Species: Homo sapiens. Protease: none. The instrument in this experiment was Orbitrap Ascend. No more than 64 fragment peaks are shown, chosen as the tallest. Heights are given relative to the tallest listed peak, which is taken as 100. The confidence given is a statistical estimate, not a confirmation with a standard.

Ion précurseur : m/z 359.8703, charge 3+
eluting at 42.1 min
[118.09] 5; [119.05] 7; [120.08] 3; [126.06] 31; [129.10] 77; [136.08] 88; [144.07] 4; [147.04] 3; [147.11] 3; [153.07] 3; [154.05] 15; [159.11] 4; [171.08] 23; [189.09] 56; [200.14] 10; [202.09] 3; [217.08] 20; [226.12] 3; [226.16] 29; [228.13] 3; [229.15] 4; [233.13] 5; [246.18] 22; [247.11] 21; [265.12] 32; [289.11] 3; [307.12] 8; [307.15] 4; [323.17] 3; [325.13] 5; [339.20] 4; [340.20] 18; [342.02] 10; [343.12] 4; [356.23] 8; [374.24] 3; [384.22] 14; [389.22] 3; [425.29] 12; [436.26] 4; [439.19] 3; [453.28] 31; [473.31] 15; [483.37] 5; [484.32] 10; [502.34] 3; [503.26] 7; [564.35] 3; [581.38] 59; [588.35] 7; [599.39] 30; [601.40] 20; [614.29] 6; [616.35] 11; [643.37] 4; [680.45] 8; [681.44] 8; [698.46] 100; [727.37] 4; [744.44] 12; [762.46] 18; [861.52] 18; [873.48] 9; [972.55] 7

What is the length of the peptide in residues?
Number of residues: 9.

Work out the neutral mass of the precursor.
M = (m/z − 1.00728) × 3 = 1076.589 Da.

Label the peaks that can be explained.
[(118.09, "y1 +V"), (246.18, "y2 +K"), (473.31, "y4 +NI"), (601.40, "y5 +K"), (698.46, "y6 +P"), (861.52, "y7 +Y"), (217.08, "b2 +SE"), (229.15, "y2-NH3"), (681.44, "y6-NH3"), (972.55, "y8-H2O"), (189.09, "a2"), (340.20, "internal PKN"), (356.23, "internal KNI"), (389.22, "internal YPK"), (453.28, "internal PKNI"), (484.32, "internal KNIK"), (503.26, "internal YPKN"), (581.38, "internal PKNIK"), (136.08, "imm. Y")]

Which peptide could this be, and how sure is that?
SEYPKNIKV
Probability correct: 0.99

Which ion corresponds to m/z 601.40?
Peak at m/z 601.40, assigned y5: the last 5 residues (KNIKV), charge 1+.

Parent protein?
Matrix metalloproteinase-14 (MMP14, P50281), residues 447 to 455.